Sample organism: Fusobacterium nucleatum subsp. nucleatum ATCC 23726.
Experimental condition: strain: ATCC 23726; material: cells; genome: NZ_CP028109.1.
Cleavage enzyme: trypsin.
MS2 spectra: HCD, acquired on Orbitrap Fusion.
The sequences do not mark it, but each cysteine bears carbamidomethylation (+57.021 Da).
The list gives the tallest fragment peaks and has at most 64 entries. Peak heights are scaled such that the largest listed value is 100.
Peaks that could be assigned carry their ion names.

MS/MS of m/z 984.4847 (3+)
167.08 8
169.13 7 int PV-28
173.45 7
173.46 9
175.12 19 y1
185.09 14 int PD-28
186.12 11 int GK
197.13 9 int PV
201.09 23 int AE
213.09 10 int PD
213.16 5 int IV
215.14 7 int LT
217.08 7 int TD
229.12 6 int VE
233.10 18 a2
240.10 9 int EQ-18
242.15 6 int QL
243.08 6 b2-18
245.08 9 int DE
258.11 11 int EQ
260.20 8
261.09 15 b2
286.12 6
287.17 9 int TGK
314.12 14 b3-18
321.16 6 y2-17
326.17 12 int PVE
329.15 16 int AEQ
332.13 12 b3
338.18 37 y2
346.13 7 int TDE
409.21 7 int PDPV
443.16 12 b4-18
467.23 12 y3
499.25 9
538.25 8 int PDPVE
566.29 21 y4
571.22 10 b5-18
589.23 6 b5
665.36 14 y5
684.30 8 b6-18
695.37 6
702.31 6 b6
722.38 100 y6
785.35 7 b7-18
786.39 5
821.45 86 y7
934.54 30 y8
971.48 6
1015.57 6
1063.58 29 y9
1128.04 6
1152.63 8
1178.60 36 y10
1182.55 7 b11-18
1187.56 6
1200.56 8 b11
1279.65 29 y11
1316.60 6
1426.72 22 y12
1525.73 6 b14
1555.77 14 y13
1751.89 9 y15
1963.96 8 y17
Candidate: EMAEQLTGKPDPVEFTDEIVGVVEYR [secure]
Mods: none
Chemical formula: C130H203N31O45S
Bond coverage: 19 of 25
Protein: Citrate lyase alpha chain (citF, D5RB15)
Stretches of unproven order: E1-M2, E4-Q5, T7-K9, P10-D11, P12-V13